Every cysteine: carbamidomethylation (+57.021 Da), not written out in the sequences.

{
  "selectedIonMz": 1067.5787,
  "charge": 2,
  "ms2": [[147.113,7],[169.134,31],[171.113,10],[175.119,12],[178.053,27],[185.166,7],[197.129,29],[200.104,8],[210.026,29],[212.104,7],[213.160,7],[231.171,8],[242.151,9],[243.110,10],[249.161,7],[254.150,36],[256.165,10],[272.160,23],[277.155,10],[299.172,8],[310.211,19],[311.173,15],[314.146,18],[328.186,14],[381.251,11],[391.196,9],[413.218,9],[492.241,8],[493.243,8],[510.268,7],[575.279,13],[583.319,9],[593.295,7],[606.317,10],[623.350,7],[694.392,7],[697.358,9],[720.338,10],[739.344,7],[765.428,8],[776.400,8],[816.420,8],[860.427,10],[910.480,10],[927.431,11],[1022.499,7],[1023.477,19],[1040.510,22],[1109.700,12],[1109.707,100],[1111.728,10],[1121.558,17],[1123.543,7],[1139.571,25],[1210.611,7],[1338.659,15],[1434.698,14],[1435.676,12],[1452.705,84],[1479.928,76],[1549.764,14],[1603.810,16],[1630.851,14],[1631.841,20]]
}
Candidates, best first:
1) YLNTTYNGIVAQNPVLAAVI, 99%
Modified residues: none; Chemical formula: C98H156N24O29; Monoisotopic mass: 2133.1470 Da; Error: -1.9 ppm; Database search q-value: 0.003; Taxon: Saccharomyces cerevisiae; Order taken from the database: Y1-L2, Y6-G8, V15-A18, V19-I20
Peaks accounted for: 1452.705 b13, 1139.571 b10, 1040.510 b9, 1631.841 b15-H2O isotope, 1023.477 b9-NH3, 310.211 int(PVL), 314.146 int(AQN), 1121.558 b10-H2O, 1338.659 b12, 311.173 int(NPV), 1549.764 b14, 1434.698 b13-H2O, 1630.851 b15-H2O, 575.279 b5-H2O, 1435.676 b13-NH3, 927.431 b8, 381.251 int(PVLA), 256.165 int(LAA), 277.155 b2, 242.151 int(AAV), 391.196 b3, 413.218 int(VAQN), 231.171 y2, 492.241 b4, 299.172 int(VAQ), 1022.499 b9-H2O, 249.161 a2, 1210.611 b11, 739.344 b6-NH3, 213.160 y2-H2O, 593.295 b5

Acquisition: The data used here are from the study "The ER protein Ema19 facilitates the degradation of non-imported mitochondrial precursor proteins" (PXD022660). Organisms in this study: Chlamydomonas reinhardtii and Saccharomyces cerevisiae. Sample conditions: material: cell lysate; medium: full medium with 2% glucose; extract: GFP-Trap co-immunoprecipitation, on-bead tryptic digest. Digestion enzyme: trypsin. Mass spectrometer used: Q Exactive HF. The software merged each recognised isotope cluster into one peak at charge 1.